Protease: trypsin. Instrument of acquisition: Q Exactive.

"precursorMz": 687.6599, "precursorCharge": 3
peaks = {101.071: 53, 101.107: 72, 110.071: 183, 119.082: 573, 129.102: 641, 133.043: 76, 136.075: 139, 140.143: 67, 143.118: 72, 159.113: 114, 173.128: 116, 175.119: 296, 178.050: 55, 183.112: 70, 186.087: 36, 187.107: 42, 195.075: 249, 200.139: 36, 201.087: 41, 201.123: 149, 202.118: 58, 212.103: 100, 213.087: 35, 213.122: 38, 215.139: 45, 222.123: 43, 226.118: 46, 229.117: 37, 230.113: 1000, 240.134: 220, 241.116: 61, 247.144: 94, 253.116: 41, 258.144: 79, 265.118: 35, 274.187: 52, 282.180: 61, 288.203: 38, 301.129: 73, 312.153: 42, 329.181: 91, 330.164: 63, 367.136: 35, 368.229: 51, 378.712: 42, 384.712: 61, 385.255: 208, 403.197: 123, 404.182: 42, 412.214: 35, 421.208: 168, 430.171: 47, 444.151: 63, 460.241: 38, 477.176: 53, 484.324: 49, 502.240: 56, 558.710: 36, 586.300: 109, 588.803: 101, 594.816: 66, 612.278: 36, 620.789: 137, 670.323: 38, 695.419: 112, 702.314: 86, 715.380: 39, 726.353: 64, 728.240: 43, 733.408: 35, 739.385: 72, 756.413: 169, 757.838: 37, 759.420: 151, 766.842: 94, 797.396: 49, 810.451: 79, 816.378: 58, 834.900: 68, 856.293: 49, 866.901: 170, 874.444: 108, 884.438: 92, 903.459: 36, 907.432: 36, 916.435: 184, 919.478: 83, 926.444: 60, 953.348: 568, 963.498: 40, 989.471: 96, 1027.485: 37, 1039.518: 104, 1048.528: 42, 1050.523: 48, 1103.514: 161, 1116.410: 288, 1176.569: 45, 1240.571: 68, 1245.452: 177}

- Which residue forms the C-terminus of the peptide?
  R = arginine.

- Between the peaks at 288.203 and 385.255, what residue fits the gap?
  Difference 97.052, in line with proline (P) (residue mass 97.053).

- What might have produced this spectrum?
  1. TQVTVEYHNDN(+0.98)GAM(+15.99)VPLR - high

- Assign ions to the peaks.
  101.071 → immonium Q
110.071 → immonium H
136.075 → immonium Y
175.119 → y1
202.118 → a2
212.103 → b2-18
213.087 → b2-17
230.113 → b2
288.203 → y2
312.153 → b3-17
329.181 → b3
330.164 → internal TVE
367.136 → internal HND
368.229 → y3-17
385.255 → y3
412.214 → b4-18
430.171 → internal EYH
484.324 → y4
612.278 → y11-17(2+)
620.789 → y11(2+)
695.419 → y7-64
757.838 → y13-18(2+)
759.420 → y7
766.842 → y13(2+)
810.451 → y8-64
816.378 → y14(2+)
834.900 → y15-64(2+)
866.901 → y15(2+)
874.444 → y8
884.438 → y16-64(2+)
907.432 → y16-18(2+)
916.435 → y16(2+)
989.471 → y9
1039.518 → y10-64
1103.514 → y10
1176.569 → y11-64
1240.571 → y11

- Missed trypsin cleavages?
  Missed sites: 0.

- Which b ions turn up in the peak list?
  b2 and b3.

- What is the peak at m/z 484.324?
  For m/z 484.324, the assignment is y4: the last 4 residues (VPLR), charge 1+.

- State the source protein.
  S-adenosylmethionine synthase (LOC104223225, A0A1U7W6T8, Nicotiana sylvestris), residues 170 to 187; number of other genes with the same peptide: 1.